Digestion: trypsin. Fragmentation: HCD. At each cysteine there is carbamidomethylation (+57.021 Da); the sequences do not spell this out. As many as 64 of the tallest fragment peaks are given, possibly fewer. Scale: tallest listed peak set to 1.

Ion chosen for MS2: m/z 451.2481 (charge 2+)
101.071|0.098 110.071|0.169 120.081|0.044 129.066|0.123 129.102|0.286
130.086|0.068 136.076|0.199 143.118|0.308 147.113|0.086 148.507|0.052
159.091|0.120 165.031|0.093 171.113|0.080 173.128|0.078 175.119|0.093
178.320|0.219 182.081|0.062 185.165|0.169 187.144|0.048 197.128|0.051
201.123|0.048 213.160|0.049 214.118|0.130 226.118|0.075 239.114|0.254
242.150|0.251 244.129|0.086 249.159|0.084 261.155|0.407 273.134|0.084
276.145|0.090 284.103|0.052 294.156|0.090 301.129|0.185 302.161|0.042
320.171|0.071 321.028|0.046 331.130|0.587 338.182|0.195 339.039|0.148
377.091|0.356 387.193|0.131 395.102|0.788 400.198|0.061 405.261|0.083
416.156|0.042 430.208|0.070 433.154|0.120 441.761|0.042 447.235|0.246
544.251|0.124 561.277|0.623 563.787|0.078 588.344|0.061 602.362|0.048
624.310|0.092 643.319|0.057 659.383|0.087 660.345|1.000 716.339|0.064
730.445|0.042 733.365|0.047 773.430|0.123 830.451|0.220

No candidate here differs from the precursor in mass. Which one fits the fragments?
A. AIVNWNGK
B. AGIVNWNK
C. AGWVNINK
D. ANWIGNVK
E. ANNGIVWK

Candidate B: AGIVNWNK.

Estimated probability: 0.99
Fragment assignments:
147.113  y1
261.155  y2
447.235  y3
561.277  y4
660.345  y5
773.430  y6
830.451  y7
129.066  b2
242.150  b3
129.102  y1-H2O
130.086  y1-NH3
244.129  y2-NH3
430.208  y3-NH3
544.251  y4-NH3
643.319  y5-NH3
624.310  b6-NH3
101.071  a2
400.198  int VNW
159.091  immonium W